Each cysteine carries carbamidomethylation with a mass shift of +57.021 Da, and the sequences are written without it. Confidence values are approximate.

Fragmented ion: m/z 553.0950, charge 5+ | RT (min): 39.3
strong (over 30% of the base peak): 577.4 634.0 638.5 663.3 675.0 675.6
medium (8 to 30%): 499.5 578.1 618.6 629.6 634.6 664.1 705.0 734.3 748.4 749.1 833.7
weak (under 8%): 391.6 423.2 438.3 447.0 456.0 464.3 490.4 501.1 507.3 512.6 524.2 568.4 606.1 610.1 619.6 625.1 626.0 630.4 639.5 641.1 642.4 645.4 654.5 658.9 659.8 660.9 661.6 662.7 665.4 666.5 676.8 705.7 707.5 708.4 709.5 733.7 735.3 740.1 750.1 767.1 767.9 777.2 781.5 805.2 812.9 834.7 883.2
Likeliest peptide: LVNHVSSMRPNIFLGVSEGSAQYKK [0.99]
Mods: none; Elemental formula: C122H197N35O36S; Monoisotopic mass: 2760.4381 Da; Error: +0.2 ppm; Share of listed intensity explained: 31%; Bond coverage: 7 of 24; Source protein: Ryanodine receptor 2 (Ryr2, E9Q401); Residues the ladder does not order: L1-H4, V5-S6, S7-N11, V16-K25
Assigned peaks:
b12++ 675.0
y12++ 634.0
y11++ 577.4
b13++ 748.4
y9++ or b13+++ 499.5
b11++ 618.6
y19+++ 705.0
b15++ 833.7
b4+ 464.3

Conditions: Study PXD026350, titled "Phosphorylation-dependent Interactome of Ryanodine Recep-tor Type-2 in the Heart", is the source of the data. The sample under study is from Mus musculus. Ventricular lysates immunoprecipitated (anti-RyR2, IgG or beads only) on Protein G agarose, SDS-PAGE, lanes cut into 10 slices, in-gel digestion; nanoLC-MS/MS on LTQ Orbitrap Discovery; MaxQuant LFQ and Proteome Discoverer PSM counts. Sample conditions: material: heart ventricle lysate; treatment: anti-RyR2 antibody. Digest: trypsin. Spectra were acquired by CID fragmentation; the instrument was LTQ Orbitrap Discovery. Fragments were measured at unit resolution, so match them within 0.5 m/z.